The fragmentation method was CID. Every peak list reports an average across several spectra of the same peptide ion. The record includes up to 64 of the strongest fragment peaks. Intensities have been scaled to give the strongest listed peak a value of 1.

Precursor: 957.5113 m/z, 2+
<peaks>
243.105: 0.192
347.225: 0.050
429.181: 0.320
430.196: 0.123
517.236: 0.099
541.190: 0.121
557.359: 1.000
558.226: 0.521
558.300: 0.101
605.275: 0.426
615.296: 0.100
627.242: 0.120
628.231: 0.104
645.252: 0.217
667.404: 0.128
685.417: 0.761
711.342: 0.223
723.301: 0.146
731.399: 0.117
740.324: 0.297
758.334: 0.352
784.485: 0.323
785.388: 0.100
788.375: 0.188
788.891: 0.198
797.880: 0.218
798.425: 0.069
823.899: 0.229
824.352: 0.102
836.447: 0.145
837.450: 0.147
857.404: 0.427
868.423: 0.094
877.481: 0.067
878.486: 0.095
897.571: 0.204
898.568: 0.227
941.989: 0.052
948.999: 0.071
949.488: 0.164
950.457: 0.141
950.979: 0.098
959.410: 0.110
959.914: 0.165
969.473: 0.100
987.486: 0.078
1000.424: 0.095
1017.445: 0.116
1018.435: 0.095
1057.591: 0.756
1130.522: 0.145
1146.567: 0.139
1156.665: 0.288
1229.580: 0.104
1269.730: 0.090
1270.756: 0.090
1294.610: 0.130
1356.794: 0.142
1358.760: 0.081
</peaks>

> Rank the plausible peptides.
NQWESLVC[+57.0215]LVQPILSK - 99%

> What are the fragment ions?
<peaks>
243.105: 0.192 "b2+"
347.225: 0.050 "y3+"
429.181: 0.320 "b3+"
430.196: 0.123 "unknown"
517.236: 0.099 "unknown"
541.190: 0.121 "b4-NH3+"
557.359: 1.000 "y5+"
558.226: 0.521 "b4+"
558.300: 0.101 "unknown"
605.275: 0.426 "unknown"
615.296: 0.100 "unknown"
627.242: 0.120 "b5-H2O+"
628.231: 0.104 "b5-NH3+"
645.252: 0.217 "b5+"
667.404: 0.128 "y6-H2O+"
685.417: 0.761 "y6+"
711.342: 0.223 "unknown"
723.301: 0.146 "unknown"
731.399: 0.117 "unknown"
740.324: 0.297 "b6-H2O+"
758.334: 0.352 "b6+"
784.485: 0.323 "y7+"
785.388: 0.100 "unknown"
788.375: 0.188 "unknown"
788.891: 0.198 "unknown"
797.880: 0.218 "unknown"
798.425: 0.069 "unknown"
823.899: 0.229 "unknown"
824.352: 0.102 "unknown"
836.447: 0.145 "y14++"
837.450: 0.147 "unknown"
857.404: 0.427 "b7+"
868.423: 0.094 "unknown"
877.481: 0.067 "unknown"
878.486: 0.095 "unknown"
897.571: 0.204 "y8+"
898.568: 0.227 "y8+ isotope"
941.989: 0.052 "unknown"
948.999: 0.071 "precursor-NH3++"
949.488: 0.164 "unknown"
950.457: 0.141 "unknown"
950.979: 0.098 "unknown"
959.410: 0.110 "unknown"
959.914: 0.165 "unknown"
969.473: 0.100 "unknown"
987.486: 0.078 "unknown"
1000.424: 0.095 "b8-NH3+"
1017.445: 0.116 "b8+"
1018.435: 0.095 "b8+ isotope"
1057.591: 0.756 "y9+"
1130.522: 0.145 "b9+"
1146.567: 0.139 "unknown"
1156.665: 0.288 "y10+"
1229.580: 0.104 "b10+"
1269.730: 0.090 "y11+"
1270.756: 0.090 "unknown"
1294.610: 0.130 "unknown"
1356.794: 0.142 "y12+"
1358.760: 0.081 "unknown"
</peaks>